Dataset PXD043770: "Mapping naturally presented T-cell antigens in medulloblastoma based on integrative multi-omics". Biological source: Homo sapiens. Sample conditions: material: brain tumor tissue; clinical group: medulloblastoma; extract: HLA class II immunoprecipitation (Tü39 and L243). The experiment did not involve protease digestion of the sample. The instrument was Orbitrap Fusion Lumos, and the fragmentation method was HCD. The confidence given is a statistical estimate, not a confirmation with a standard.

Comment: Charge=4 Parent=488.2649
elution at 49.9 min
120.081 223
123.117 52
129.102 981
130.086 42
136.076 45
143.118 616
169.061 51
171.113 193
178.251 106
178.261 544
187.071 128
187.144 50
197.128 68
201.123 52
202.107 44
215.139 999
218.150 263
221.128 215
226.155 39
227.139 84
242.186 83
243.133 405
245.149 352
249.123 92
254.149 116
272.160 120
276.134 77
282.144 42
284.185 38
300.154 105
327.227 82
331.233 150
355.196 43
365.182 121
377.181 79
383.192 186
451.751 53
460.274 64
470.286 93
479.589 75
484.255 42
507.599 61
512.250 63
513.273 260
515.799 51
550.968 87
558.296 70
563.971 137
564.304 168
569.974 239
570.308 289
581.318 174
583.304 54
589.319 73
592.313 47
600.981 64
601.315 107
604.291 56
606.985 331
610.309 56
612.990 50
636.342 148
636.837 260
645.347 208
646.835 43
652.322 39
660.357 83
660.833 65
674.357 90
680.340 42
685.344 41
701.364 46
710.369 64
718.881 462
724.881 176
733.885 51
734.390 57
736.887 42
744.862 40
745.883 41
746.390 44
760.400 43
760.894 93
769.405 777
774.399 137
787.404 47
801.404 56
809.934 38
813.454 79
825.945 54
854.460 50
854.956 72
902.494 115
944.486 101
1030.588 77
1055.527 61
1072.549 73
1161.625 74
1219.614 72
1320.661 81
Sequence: LEGLTFQMKKNAEELKA (prob. 99%)
Monoisotopic mass: 1949.0292 Da | Explained intensity: 60% | Bond coverage: 15 of 16 | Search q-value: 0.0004 | Measured neutral mass: 1949.030 Da | Order not fixed by the main ion series: K16-A17
What each peak is: immonium F = 120.081, GL-CO internal = 143.118, EG-H2O internal = 169.061, GL internal = 171.113, EG internal = 187.071, y2-NH3 = 201.123, a2 = 215.139, y2 = 218.150, TF-CO internal = 221.128, LK internal = 242.186, b2 = 243.133, TF internal = 249.123, a3 = 272.160, FQ internal = 276.134, b3-H2O = 282.144, b3 = 300.154, y3 = 331.233, TFQ internal = 377.181, y8(2+) = 451.751, y4 = 460.274, y12(3+) = 479.589, y13(3+) = 513.273, y9(2+) = 515.799, y14(3+) = 550.968, y15(3+) = 569.974, y15(3+) isotope = 570.308, y10(2+) = 581.318, y5 = 589.319, y16(3+) = 612.990, y11-H2O(2+) = 636.342, b11-H2O(2+) = 636.837, y11(2+) = 645.347, y6 = 660.357, y12-NH3(2+) = 710.369, y12(2+) = 718.881, b13-H2O(2+) = 736.887, b13(2+) = 745.883, b13(2+) isotope = 746.390, y13-H2O(2+) = 760.400, y13-NH3(2+) = 760.894, y13(2+) = 769.405, y7 = 774.399, b14-H2O(2+) = 801.404, y14(2+) = 825.945, y15(2+) = 854.460, y15(2+) isotope = 854.956, y8 = 902.494, y9 = 1030.588, y10 = 1161.625